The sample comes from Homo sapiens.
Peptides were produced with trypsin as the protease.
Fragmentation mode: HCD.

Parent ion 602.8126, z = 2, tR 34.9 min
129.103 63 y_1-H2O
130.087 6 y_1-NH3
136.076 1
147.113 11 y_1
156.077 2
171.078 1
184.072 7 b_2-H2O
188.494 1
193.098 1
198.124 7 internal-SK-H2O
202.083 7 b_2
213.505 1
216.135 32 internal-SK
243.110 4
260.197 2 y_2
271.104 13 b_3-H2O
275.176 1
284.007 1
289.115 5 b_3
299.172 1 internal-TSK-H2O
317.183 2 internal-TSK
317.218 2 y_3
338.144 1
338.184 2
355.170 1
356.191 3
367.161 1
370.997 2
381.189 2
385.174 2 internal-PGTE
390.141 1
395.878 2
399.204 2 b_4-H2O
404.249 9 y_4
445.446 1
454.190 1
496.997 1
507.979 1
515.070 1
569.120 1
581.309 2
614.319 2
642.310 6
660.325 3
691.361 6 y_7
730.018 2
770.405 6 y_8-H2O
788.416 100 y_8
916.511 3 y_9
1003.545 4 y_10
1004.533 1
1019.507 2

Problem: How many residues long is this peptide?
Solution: 12 residues.

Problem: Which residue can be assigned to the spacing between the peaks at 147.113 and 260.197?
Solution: Spacing 113.084 -> leucine or isoleucine (L/I), residue mass 113.084.

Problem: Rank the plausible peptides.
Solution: (+43.01)-GTSKPGTESGLK (confidence 99%)

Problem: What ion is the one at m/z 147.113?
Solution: Peak m/z 147.113 -> y_1: the last residue (K), charge 1+.

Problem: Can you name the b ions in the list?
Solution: b2 and b3.